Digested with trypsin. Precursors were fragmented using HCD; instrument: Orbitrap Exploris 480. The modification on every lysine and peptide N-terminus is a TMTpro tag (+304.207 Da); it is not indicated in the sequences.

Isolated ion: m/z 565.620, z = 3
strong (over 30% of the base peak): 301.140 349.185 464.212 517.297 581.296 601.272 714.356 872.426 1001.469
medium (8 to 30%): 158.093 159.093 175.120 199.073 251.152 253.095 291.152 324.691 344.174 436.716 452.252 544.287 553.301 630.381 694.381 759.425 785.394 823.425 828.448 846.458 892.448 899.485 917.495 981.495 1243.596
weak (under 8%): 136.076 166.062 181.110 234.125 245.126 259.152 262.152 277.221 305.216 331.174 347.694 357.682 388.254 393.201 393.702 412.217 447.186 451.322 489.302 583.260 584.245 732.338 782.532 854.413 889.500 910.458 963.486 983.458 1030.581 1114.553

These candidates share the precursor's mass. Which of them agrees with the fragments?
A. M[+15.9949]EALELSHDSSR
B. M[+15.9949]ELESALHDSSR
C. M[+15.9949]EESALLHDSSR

Selected: B, M[+15.9949]ELESALHDSSR.

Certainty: 0.99
Assigned peaks:
158.093	y1-NH3
175.120	y1
245.126	y2-NH3
251.152	int. LH
253.095	int. HD
262.152	y2
301.140	y5²⁺
305.216	tag ion
331.174	y3-H2O
349.185	y3
357.682	y6²⁺
393.201	y7²⁺
393.702	y7²⁺ M+1
436.716	y8²⁺
447.186	y4-NH3
452.252	b1
464.212	y4
517.297	b2-CH4SO
544.287	parent-CH4SO³⁺
553.301	a2
581.296	b2
583.260	y5-H2O
584.245	y5-NH3
601.272	y5
630.381	b3-CH4SO
694.381	b3
714.356	y6
759.425	b4-CH4SO
785.394	y7
823.425	b4
846.458	b5-CH4SO
854.413	y8-H2O
872.426	y8
892.448	b5-H2O
910.458	b5
917.495	b6-CH4SO
963.486	b6-H2O
981.495	b6
983.458	y9-H2O
1001.469	y9
1030.581	b7-CH4SO
1114.553	y10
1243.596	y11